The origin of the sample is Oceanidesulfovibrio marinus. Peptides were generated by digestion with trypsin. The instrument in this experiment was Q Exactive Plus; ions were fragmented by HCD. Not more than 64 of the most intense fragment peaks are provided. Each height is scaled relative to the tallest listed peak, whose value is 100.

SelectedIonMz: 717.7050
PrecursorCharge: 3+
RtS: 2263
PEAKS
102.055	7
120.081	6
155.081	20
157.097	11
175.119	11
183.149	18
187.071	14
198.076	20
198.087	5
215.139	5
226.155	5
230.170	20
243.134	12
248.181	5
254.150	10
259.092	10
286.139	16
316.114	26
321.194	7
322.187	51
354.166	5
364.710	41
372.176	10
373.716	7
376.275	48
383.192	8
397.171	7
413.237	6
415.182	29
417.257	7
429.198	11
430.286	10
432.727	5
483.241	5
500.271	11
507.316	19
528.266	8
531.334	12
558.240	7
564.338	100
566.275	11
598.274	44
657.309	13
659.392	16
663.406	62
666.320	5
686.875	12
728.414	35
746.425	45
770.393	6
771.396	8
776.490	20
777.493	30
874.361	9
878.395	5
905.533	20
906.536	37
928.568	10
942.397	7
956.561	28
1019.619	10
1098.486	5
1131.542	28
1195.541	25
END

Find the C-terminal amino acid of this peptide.
That is arginine (R).

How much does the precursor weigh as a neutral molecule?
That works out to 2150.093 Da: (m/z − 1.00728) × 3.

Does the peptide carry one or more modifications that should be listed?
Yes, report a TMT 6/10/11-plex tag on the N-terminus and oxidation on M12.

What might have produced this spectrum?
{"[+229.1629]-SITQSPIPGVEM[+15.9949]TQDFR": "near certain, 99%"}

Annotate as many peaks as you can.
175.119 y1, 322.187 y2, 666.320 y5, 942.397 y7, 1098.486 y9, 1195.541 y10, 598.274 y10 2+, 430.286 b2, 531.334 b3, 659.392 b4, 746.425 b5, 956.561 b7, 878.395 y7-CH4SO, 1131.542 y10-CH4SO, 566.275 y10-CH4SO 2+, 728.414 b5-H2O, 928.568 a7, 254.150 PGV internal, 286.139 GVE internal, 383.192 PGVE internal, 102.055 E immonium, 120.081 F immonium, 230.170 intact tag

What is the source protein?
Hydroxyacid dehydrogenase (E8L03_11145, A0ABX6NIK8), residues 289 to 305; the same sequence is also encoded elsewhere (other genes: 1).